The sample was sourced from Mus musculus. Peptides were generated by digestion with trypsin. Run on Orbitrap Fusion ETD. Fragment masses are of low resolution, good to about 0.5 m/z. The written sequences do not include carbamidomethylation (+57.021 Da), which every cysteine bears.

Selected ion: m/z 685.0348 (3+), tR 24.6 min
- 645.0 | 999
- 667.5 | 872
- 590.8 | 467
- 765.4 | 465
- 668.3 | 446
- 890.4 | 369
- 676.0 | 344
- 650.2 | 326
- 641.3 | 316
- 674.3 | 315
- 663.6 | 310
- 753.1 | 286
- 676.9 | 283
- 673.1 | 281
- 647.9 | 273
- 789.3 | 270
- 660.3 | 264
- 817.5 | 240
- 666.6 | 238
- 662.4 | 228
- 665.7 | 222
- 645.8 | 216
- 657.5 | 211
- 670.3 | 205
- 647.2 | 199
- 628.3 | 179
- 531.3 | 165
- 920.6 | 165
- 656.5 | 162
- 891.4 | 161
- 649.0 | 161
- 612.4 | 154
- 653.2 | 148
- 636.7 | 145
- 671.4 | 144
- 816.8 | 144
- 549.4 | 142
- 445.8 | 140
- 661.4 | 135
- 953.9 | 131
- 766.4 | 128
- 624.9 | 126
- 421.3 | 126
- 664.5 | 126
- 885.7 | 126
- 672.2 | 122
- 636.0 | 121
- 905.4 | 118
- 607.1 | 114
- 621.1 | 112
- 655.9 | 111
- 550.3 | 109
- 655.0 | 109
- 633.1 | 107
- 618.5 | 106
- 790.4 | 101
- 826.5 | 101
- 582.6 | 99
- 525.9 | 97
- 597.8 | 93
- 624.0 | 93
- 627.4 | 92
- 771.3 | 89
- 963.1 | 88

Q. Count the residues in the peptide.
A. A total of 18 residues.

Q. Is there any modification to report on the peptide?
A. None.

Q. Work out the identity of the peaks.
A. {"525.9": "b10(2+)", "531.3": "y4", "549.4": "b5", "590.8": "y15(3+)", "633.1": "b12(2+)", "645.0": "y11(2+)", "650.2": "b6", "660.3": "y5", "661.4": "y5 iso1", "765.4": "b7", "766.4": "b7 iso1", "771.3": "y6-H2O", "789.3": "y6", "790.4": "y6 iso1", "826.5": "b15(2+)", "890.4": "y7", "891.4": "y7 iso1", "953.9": "b17(2+)"}

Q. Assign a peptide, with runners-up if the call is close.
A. LGIHKTDPSTLTEEEVRK, probability 0.99

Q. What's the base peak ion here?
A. Identity of m/z 645.0: y11(2+) - the last 11 residues (PSTLTEEEVRK), charge 2+.

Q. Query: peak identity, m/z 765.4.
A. Identity of m/z 765.4: b7 - the first 7 residues (LGIHKTD), charge 1+.